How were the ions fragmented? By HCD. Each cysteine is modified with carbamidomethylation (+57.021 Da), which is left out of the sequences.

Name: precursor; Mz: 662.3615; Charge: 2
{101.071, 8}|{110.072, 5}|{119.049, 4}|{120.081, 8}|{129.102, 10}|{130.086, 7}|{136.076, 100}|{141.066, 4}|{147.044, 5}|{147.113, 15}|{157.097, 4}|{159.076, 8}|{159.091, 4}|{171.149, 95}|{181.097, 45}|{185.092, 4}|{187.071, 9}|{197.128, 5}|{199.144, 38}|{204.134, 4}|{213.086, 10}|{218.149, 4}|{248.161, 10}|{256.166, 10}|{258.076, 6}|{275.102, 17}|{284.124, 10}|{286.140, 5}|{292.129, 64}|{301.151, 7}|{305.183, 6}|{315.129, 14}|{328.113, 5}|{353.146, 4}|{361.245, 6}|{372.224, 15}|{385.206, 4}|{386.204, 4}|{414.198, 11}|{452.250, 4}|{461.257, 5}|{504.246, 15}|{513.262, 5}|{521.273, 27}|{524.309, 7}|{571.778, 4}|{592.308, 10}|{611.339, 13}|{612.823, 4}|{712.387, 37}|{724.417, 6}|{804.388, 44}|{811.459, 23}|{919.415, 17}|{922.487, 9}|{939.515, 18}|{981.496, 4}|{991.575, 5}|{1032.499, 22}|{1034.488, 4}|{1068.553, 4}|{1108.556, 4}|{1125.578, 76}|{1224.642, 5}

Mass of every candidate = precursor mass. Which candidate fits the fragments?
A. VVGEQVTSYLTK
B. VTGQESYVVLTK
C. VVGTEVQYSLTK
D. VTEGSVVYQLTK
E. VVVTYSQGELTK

Result: A, VVGEQVTSYLTK. b and y ions with a match: 16 for A, 6 for B, 10 for C, 5 for D and 7 for E.

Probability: 0.99
Fragment annotation: 147.11 (y1+), 248.16 (y2+), 361.25 (y3+), 524.31 (y4+), 611.34 (y5+), 712.39 (y6+), 811.46 (y7+), 939.52 (y8+), 1068.55 (y9+), 1125.58 (y10+), 1224.64 (y11+), 612.82 (y11++), 199.14 (b2+), 256.17 (b3+), 385.21 (b4+), 513.26 (b5+), 129.10 (y1-H2O+), 130.09 (y1-NH3+), 922.49 (y8-NH3+), 461.26 (y8-H2O++), 1108.56 (y10-NH3+), 171.15 (a2+), 157.10 (VG internal), 159.08 (GE-CO internal), 187.07 (GE internal), 286.14 (VGE internal), 315.13 (GEQ internal), 414.20 (VGEQ internal), 101.07 (imm(Q)), 136.08 (imm(Y))